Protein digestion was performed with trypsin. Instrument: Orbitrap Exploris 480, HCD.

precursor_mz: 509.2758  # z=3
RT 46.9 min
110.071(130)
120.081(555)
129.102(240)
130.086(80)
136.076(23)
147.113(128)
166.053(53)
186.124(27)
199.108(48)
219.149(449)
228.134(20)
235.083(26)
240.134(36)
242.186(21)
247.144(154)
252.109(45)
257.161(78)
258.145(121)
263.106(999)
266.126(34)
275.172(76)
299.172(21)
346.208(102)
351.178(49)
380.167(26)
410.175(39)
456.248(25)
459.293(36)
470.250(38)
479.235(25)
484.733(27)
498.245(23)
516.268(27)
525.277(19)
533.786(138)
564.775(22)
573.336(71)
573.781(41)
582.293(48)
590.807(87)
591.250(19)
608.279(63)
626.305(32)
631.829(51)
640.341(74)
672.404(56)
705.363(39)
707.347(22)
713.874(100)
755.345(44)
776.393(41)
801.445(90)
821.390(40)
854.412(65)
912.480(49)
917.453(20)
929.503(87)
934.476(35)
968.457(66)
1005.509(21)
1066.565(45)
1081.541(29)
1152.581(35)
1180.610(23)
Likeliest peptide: VFVNHQEVNLAQK (prob. 0.99)
Theoretical neutral mass: 1524.8049 Da; Precursor mass error: +0.5 ppm; Share of listed intensity explained: 65%; Residues whose order the peaks leave open: none
Fragment annotation: 147.11 is y1, 275.17 is y2, 459.29 is y4, 573.34 is y5, 672.40 is y6, 801.45 is y7, 929.50 is y8, 1066.57 is y9, 533.79 is y9 2+, 640.34 is y11 2+, 713.87 is y12 2+, 247.14 is b2, 346.21 is b3, 854.41 is b7, 1180.61 is b10, 590.81 is b10 2+, 129.10 is y1-H2O, 130.09 is y1-NH3, 257.16 is y2-H2O, 258.15 is y2-NH3, 912.48 is y8-NH3, 456.25 is y8-H2O 2+, 525.28 is y9-NH3 2+, 631.83 is y11-NH3 2+, 705.36 is y12-NH3 2+, 582.29 is b10-NH3 2+, 219.15 is a2, 228.13 is internal NL, 252.11 is internal NH, 266.13 is internal HQ, 299.17 is internal NLA, 351.18 is internal VNH, 380.17 is internal NHQ, 479.24 is internal VNHQ, 498.25 is internal FVNH, 110.07 is Imm-H, 120.08 is Imm-F